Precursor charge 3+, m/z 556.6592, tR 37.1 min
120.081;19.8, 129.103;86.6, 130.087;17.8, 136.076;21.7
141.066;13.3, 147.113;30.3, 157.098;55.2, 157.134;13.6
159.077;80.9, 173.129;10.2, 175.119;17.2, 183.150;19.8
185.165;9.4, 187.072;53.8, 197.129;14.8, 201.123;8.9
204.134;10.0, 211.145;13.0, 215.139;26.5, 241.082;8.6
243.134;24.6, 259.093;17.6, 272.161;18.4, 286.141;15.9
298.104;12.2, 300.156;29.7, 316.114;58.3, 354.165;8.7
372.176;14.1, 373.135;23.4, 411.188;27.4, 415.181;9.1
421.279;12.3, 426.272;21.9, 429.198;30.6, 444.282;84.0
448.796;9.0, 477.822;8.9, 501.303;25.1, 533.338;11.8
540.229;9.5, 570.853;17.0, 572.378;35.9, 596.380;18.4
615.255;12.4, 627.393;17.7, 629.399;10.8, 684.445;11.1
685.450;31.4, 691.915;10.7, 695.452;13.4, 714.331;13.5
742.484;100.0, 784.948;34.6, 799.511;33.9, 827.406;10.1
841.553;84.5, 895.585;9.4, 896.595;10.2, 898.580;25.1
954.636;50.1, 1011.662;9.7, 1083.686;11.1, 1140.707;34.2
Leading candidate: VGEEIE[+57.0215]IVGIKPTVK 90%
Monoisotopic mass: 1666.9505 Da; Mass error: +3.1 ppm; Explained intensity: 73%; Precursor neutral mass: 1666.956 Da; Stretches of unproven order: G9-I10, P12-V14
Assigned peaks:
129.103,a2
130.087,y1-NH3
147.113,y1
157.098,b2
159.077,int GE-CO
173.129,int TV-CO
187.072,int GE
201.123,int TV
215.139,int EI-CO
241.082,int EE-H2O
243.134,int EI
259.093,int EE
272.161,int IE[+57.0215]-CO
286.141,b3
298.104,int GEE-H2O
300.156,int IE[+57.0215]
316.114,int GEE
354.165,int EEI-H2O
372.176,int EEI
411.188,int EIE[+57.0215]-H2O
415.181,b4
421.279,y8 2+
426.272,y4-H2O
429.198,int EIE[+57.0215]
444.282,y4
477.822,y9 2+
570.853,y10 2+
572.378,y5
627.393,y11 2+
691.915,y12 2+
714.331,b6
742.484,y7
784.948,y14 2+
827.406,b7
841.553,y8
954.636,y9
1140.707,y10

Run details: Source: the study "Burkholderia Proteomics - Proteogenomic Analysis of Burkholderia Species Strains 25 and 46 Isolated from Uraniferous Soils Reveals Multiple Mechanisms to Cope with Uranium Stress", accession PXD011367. Origin (species): Burkholderia sp. H5.7(2011). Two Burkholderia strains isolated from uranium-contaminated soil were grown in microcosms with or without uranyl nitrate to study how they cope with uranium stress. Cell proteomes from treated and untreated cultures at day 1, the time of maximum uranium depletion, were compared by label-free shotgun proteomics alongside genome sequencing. Conditions of this sample: strain: SRS-46; genome: SAMN08567954; material: cells; treatment: untreated (no uranium); dose: 0 µM uranium; time: 1 day; medium: 4 M medium with 0.04% yeast extract. Digestion was done with trypsin. Acquisition was done on Q Exactive.